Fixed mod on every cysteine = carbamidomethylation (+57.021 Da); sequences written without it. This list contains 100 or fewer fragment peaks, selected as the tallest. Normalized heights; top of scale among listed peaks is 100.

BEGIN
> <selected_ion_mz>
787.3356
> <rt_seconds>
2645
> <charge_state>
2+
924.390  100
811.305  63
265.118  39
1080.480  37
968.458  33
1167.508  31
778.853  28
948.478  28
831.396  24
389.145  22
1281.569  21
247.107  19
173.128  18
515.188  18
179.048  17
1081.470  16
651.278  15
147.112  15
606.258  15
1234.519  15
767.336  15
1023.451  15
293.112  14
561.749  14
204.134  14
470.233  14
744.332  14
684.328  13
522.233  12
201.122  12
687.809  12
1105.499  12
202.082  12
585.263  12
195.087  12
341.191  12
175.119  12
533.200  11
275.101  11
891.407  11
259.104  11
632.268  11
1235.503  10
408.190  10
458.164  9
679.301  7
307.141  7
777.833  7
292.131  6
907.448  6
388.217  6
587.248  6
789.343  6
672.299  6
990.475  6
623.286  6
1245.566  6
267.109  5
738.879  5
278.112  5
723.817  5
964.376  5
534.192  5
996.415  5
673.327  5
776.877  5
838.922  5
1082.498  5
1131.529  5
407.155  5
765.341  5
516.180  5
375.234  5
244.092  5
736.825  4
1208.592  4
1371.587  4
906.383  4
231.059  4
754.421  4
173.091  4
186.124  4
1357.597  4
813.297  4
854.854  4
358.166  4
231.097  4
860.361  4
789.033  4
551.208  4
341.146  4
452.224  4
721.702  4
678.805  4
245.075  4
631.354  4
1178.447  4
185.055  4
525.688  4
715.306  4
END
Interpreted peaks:
mz,ion
147.112,y1 +K
307.141,y2 +C
408.190,y3 +T
522.233,y4 +N
651.278,y5 +E
811.305,y6 +C
924.390,y7 +I
1023.451,y8 +V
1080.480,y9 +G
1167.508,y10 +S
293.112,b2 +EY
407.155,b3 +N
551.208,b5 +SG
275.101,b2-H2O
389.145,b3-H2O
533.200,b5-H2O
632.268,b6-H2O
265.118,a2
259.104,int(NSG)
Proposed sequence: EYNSGVICENTCK (0.99)
PTMs: only the fixed ones; Chemical formula: C63H100N18O25S2; Precursor mass error: +1.1 ppm; Matched intensity: 38%; Organism: Homo sapiens; Neutral mass: 1572.657 Da; Order taken from the database: E1-Y2

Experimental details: Biological source: Homo sapiens. The sample: strain: NB4; material: cells; medium: RPMI-1640; method: label-free nanoLC-MS/MS, Q Exactive, Top10 HCD. Fragmentation | HCD.